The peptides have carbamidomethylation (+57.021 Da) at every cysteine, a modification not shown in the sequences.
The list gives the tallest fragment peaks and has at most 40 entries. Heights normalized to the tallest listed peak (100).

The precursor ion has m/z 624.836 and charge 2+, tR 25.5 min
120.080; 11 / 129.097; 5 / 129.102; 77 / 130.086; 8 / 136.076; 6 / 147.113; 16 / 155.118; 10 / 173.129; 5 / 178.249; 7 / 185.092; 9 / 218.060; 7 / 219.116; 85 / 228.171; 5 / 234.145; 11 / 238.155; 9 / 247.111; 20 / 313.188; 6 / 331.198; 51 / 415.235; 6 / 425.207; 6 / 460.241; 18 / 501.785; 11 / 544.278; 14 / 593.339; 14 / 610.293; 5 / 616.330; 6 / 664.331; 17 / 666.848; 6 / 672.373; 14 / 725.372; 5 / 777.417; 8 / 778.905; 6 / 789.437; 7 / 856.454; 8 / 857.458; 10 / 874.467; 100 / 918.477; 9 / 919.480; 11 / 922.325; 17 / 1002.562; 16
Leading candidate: unassigned

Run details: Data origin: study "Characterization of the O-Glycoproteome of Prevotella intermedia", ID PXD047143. Organism(s): Prevotella intermedia ATCC 25611 = DSM 20706. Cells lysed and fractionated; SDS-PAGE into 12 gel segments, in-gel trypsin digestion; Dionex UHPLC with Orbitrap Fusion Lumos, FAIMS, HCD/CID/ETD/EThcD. Sample details: strain: ATCC 25611. The proteins were cleaved with trypsin. Mass spectrometer used: Orbitrap Fusion Lumos.